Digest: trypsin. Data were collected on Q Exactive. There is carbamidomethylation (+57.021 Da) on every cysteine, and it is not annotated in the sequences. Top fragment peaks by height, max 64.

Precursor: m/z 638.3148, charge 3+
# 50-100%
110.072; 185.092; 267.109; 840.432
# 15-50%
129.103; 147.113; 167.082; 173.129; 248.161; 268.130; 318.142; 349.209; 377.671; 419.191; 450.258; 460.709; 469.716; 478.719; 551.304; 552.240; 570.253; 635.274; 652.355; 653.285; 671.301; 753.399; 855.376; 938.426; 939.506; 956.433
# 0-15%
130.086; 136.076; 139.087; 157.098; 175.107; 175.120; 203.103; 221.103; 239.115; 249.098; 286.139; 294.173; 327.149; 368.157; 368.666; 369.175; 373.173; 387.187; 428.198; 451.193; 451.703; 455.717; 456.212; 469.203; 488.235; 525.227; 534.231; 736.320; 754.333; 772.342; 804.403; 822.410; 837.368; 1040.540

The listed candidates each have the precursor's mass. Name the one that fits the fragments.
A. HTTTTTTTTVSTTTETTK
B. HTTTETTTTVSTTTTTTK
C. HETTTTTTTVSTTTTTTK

C. How many b and y ions does each candidate match? 5 for A, 15 for B and 17 for C.

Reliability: almost certain, 99%
Peaks accounted for: 840.432 (y8+); 185.092 (internal-TT-H2O); 110.072 (immonium H); 267.109 (b2+); 377.671 (b7-H2O++); 753.399 (y7+); 551.304 (y5+); 129.103 (y1-H2O+); 349.209 (y3+); 653.285 (b6-H2O+); 652.355 (y6+); 671.301 (b6+); 956.433 (b9-H2O+); 939.506 (y9+); 552.240 (b5-H2O+); 450.258 (y4+); 248.161 (y2+); 570.253 (b5+); 147.113 (y1+); 478.719 (b9-H2O++); 754.333 (b7-H2O+); 327.149 (b6-H2O++); 203.103 (internal-TT); 469.203 (b4+); 428.198 (b8-H2O++); 1040.540 (y10+); 772.342 (b7+); 130.086 (y1-NH3+); 175.107 (y3++); 249.098 (b2-H2O+); 451.193 (b4-H2O+); 239.115 (a2+); 368.157 (b3+)